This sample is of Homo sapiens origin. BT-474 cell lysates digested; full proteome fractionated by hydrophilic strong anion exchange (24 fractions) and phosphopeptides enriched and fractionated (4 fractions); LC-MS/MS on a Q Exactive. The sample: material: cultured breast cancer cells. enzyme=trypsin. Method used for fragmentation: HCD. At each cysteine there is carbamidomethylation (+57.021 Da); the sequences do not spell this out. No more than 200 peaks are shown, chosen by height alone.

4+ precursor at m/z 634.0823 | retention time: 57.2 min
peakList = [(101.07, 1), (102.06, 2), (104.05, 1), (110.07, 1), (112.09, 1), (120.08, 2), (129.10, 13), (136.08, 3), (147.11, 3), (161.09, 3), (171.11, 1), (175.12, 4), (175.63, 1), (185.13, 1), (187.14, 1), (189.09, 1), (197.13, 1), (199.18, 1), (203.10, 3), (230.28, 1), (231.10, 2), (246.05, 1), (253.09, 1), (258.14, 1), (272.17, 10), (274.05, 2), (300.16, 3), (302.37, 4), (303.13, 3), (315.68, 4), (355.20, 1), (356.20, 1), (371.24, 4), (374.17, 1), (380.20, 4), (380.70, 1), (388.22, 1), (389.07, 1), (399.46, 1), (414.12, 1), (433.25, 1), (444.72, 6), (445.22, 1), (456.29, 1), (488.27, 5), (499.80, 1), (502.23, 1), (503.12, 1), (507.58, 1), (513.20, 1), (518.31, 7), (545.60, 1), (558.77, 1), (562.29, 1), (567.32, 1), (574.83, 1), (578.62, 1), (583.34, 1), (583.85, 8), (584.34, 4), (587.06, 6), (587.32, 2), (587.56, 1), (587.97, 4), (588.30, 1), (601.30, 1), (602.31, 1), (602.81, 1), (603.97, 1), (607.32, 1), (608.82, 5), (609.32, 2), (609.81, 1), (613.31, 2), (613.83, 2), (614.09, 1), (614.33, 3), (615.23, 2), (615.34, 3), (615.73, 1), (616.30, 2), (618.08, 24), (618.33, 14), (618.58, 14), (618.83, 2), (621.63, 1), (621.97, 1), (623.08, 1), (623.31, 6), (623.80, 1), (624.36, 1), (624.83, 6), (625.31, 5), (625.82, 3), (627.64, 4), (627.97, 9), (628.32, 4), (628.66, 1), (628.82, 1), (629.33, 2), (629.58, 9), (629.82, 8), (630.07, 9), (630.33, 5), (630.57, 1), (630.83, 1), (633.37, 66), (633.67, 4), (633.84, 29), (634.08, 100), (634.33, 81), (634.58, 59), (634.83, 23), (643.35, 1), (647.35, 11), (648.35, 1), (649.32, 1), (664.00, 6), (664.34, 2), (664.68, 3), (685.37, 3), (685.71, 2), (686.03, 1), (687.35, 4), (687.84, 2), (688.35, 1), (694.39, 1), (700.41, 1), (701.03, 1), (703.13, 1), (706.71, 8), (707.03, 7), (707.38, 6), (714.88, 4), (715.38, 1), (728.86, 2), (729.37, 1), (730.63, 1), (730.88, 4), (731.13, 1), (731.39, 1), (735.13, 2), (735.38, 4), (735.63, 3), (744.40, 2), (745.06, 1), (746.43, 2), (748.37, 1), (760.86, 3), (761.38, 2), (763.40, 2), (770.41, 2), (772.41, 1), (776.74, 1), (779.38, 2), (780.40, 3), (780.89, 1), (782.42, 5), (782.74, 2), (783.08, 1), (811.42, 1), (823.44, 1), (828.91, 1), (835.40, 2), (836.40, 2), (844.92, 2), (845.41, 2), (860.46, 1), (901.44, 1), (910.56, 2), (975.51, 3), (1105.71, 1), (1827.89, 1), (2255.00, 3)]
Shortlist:
- TSNIKLDKIM[Oxidation]KELDEEGNQRR, probability 99%
PTMs: oxidation on M10 | Chemical formula: C104H181N33O38S | Monoisotopic mass: 2532.2966 Da | Protein match: Rho-associated protein kinase 1 (ROCK1, Q13464) | Protein's organism: Homo sapiens | Neutral mass: 2532.300 Da
Assigned peaks: 175.12 is y1, 315.68 is y5^2+, 380.20 is y6^2+, 444.72 is y7^2+, 502.23 is y8^2+, 558.77 is y9^2+, 687.35 is y11^2+, 760.86 is y12^2+, 507.58 is y12^3+, 587.97 is y14^3+, 664.00 is y16^3+, 706.71 is y17^3+, 744.40 is y18^3+, 782.42 is y19^3+, 587.06 is y19^4+, 811.42 is y20^3+, 608.82 is y20^4+, 189.09 is b2, 303.13 is b3, 823.44 is b14^2+, 728.86 is y12-64^2+, 161.09 is a2, 618.08 is prec-64^4+, 629.58 is prec-18^4+, 629.82 is prec-17^4+, 634.08 is prec^4+, 101.07 is Q immonium, 102.06 is E immonium, 104.05 is M immonium, 112.09 is R-17 immonium, 380.70 is y6^2+ 13C, 445.22 is y7^2+ 13C, 587.32 is y19^4+ 13C, 588.30 is y14^3+ 13C, 618.33 is prec-64^4+ 13C, 618.58 is prec-64^4+ 13C2, 618.83 is prec-64^4+ 13C3, 630.07 is prec-17^4+ 13C, 634.33 is prec^4+ 13C, 634.58 is prec^4+ 13C2, 634.83 is prec^4+ 13C3, 707.03 is y17^3+ 13C, 729.37 is y12-64^2+ 13C, 782.74 is y19^3+ 13C, 783.08 is y19^3+ 13C2